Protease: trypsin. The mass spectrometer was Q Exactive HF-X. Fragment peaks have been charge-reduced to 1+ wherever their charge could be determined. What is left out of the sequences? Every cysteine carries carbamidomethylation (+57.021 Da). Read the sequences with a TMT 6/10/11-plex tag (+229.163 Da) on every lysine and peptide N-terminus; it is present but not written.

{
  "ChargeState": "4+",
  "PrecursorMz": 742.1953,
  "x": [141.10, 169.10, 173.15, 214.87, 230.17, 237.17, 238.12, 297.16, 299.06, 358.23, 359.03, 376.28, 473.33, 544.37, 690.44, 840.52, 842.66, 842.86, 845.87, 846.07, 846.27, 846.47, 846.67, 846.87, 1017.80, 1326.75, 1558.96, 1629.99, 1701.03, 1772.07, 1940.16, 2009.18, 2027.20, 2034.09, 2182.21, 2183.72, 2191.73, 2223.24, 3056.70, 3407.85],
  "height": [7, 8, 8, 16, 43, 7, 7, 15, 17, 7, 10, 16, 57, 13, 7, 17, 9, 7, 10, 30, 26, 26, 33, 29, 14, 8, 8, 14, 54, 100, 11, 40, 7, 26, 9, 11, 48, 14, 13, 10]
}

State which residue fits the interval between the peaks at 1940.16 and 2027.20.
For a gap of 87.04, the match is serine (S), with residue mass 87.03.

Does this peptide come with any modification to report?
No, nothing to report.

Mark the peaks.
376.28: y1 +K, 473.33: y2 +P, 237.17: y2^2+, 544.37: y3 +A, 840.52: y6 +PAQ, 1558.96: b8, 1629.99: b9 +A, 1701.03: b10 +A, 1772.07: b11 +A, 1940.16: b13 +PA, 2027.20: b14 +S, 2009.18: b14-H2O, 141.10: int AP-CO, 169.10: int AP, 297.16: int PAQ, 230.17: intact tag

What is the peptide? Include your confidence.
AKDQTKAQAAAPASVPAQAPK 0.99

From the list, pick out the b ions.
b8, b9, b10, b11, b13 and b14.

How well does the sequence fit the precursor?
The m/z calculates to 742.1956, so the error is -0.4 ppm.